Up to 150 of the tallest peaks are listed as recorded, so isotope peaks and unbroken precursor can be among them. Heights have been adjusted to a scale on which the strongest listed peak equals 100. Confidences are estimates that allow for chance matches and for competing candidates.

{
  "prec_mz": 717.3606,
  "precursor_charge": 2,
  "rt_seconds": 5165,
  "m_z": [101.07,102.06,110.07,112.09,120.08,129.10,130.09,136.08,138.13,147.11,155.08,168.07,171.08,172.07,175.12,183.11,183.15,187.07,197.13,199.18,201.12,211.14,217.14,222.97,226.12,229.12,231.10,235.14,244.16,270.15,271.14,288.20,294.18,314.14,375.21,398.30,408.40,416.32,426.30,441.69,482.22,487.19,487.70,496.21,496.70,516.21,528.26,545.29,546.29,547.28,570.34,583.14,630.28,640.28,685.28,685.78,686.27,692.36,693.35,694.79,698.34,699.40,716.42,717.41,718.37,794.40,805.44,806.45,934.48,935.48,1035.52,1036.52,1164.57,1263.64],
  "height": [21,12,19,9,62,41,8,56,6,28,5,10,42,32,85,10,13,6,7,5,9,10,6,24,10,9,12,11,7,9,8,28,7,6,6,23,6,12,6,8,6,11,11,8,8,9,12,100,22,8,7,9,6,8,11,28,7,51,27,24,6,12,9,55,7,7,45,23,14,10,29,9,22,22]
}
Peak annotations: 101.07 is immonium Q | 102.06 is immonium E | 112.09 is immonium R-NH3 | 120.08 is immonium F | 171.08 is b(1) | 175.12 is y(1) | 201.12 is internal VE-CO | 229.12 is internal VE | 231.10 is internal ET | 270.15 is b(2) | 288.20 is y(2) | 482.22 is b(4)-H2O | 528.26 is y(4)-NH3 | 545.29 is y(4) | 546.29 is y(4) iso1 | 692.36 is y(5) | 693.35 is y(5) iso1 | 805.44 is y(6) | 806.45 is y(6) iso1 | 934.48 is y(7) | 935.48 is y(7) iso1 | 1035.52 is y(8) | 1036.52 is y(8) iso1 | 1164.57 is y(9) | 1263.64 is y(10)
Possible identities:
* [+42.0106]-QVETELFPC[+57.0215]LR (99%)
Molecular formula: C63H100N16O20S | Precursor mass error: +3.2 ppm | Order not shown by the fragments: P8-C9

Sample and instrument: Species sampled: Homo sapiens. The sample: material: liver tissue; method: LC-MS/MS, Q Exactive HF. Digestion: trypsin. MS2 fragmentation method: HCD.